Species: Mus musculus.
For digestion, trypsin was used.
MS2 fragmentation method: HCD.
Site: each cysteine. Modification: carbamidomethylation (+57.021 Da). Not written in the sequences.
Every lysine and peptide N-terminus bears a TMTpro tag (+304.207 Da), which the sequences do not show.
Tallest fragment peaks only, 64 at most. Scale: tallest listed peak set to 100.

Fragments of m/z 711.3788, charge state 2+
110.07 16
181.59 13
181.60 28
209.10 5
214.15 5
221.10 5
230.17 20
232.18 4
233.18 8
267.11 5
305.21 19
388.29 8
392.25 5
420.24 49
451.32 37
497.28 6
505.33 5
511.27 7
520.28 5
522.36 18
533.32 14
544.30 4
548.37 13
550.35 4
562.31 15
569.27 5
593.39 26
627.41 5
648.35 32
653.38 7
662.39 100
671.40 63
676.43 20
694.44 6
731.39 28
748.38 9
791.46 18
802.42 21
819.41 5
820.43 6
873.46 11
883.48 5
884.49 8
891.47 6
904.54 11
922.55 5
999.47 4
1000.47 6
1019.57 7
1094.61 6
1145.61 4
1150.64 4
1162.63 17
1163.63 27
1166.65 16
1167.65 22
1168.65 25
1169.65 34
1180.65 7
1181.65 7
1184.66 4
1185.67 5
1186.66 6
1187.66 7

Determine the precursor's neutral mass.
By the relation M = (m/z − 1.00728) × 2, M is 1420.743 Da.

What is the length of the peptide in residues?
Peptide length = 7 residues.

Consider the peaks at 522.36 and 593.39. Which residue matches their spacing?
The residue matching the gap of 71.03 is alanine (A), residue mass 71.04.

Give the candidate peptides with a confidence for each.
  DIDT(ph)AAK (0.99)

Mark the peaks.
305.21 cleaved tag; 392.25 a1; 420.24 b1; 451.32 y1; 505.33 a2; 522.36 y2; 533.32 b2; 593.39 y3; 648.35 b3; 662.39 precursor-H3PO4 2+; 676.43 y4-H3PO4; 731.39 b4-H3PO4; 791.46 y5-H3PO4; 802.42 b5-H3PO4; 873.46 b6-H3PO4; 904.54 y6-H3PO4

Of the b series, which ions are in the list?
b1, b2 and b3.

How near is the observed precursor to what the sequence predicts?
A theoretical m/z of 711.3803 puts the error at -2.1 ppm.

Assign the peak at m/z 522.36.
The ion y2 accounts for m/z 522.36: the last 2 residues (AK), charge 1+.